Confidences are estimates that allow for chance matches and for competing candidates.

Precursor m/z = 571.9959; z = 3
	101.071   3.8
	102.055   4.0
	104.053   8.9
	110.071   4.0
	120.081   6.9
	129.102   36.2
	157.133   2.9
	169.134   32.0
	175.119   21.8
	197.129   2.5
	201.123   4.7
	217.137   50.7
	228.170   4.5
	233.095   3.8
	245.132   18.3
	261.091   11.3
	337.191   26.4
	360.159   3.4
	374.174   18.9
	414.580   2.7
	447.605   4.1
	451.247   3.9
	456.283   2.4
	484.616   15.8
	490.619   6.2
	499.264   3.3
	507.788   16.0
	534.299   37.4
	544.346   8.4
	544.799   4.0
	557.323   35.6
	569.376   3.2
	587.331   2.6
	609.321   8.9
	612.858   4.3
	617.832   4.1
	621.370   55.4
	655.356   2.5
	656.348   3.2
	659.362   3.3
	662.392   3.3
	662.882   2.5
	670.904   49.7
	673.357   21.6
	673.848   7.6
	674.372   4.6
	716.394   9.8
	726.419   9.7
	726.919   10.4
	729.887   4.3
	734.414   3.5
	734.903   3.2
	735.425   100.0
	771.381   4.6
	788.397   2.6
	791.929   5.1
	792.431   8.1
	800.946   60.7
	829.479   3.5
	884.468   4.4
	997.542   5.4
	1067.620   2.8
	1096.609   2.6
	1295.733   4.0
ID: IMEVKVLLDVQRDR [0.99]
PTMs: none
Formula: C74H132N22O22S
Calculated mass: 1712.9607 Da
Explained intensity: 73%
Cleavages seen: 10 of 13
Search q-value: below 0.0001
Protein: Ribosome hibernation promoting factor (Amuc_0999, B2UQU2)
Identified fragments:
	101.071   3.8 immonium Q
	102.055   4.0 immonium E
	104.053   8.9 immonium M
	110.071   4.0 n/a
	120.081   6.9 n/a
	129.102   36.2 n/a
	157.133   2.9 n/a
	169.134   32.0 n/a
	175.119   21.8 y1+
	197.129   2.5 n/a
	201.123   4.7 n/a
	217.137   50.7 a2+
	228.170   4.5 internal-VK
	233.095   3.8 internal-ME-CO
	245.132   18.3 b2+
	261.091   11.3 internal-ME
	337.191   26.4 y5++
	360.159   3.4 internal-MEV
	374.174   18.9 b3+
	414.580   2.7 n/a
	447.605   4.1 y11+++
	451.247   3.9 y7++
	456.283   2.4 internal-EVKV
	484.616   15.8 n/a
	490.619   6.2 y12+++
	499.264   3.3 internal-DVQR
	507.788   16.0 y8++
	534.299   37.4 y13+++
	544.346   8.4 n/a
	544.799   4.0 n/a
	557.323   35.6 y9++
	569.376   3.2 n/a
	587.331   2.6 n/a
	609.321   8.9 n/a
	612.858   4.3 y10-NH3++
	617.832   4.1 n/a
	621.370   55.4 y10++
	655.356   2.5 n/a
	656.348   3.2 y5-NH3+
	659.362   3.3 n/a
	662.392   3.3 y11-NH3++
	662.882   2.5 n/a
	670.904   49.7 y11++
	673.357   21.6 n/a
	673.848   7.6 n/a
	674.372   4.6 n/a
	716.394   9.8 n/a
	726.419   9.7 y12-H2O++
	726.919   10.4 y12-NH3++
	729.887   4.3 n/a
	734.414   3.5 n/a
	734.903   3.2 n/a
	735.425   100.0 y12++
	771.381   4.6 y6-NH3+
	788.397   2.6 y6+
	791.929   5.1 n/a
	792.431   8.1 y13-NH3++
	800.946   60.7 y13++
	829.479   3.5 n/a
	884.468   4.4 n/a
	997.542   5.4 y8-NH3+
	1067.620   2.8 n/a
	1096.609   2.6 y9-NH3+
	1295.733   4.0 n/a

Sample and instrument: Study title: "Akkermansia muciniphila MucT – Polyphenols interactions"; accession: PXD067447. The biological source of the sample is Akkermansia muciniphila ATCC BAA-835. Experimental condition: strain: MucT (ATCC BAA-835); material: cells; medium: basal medium; treatment: vehicle control; time: 21 h. The digest was prepared with trypsin. Note that the data were acquired on Orbitrap Exploris 480 with HCD fragmentation.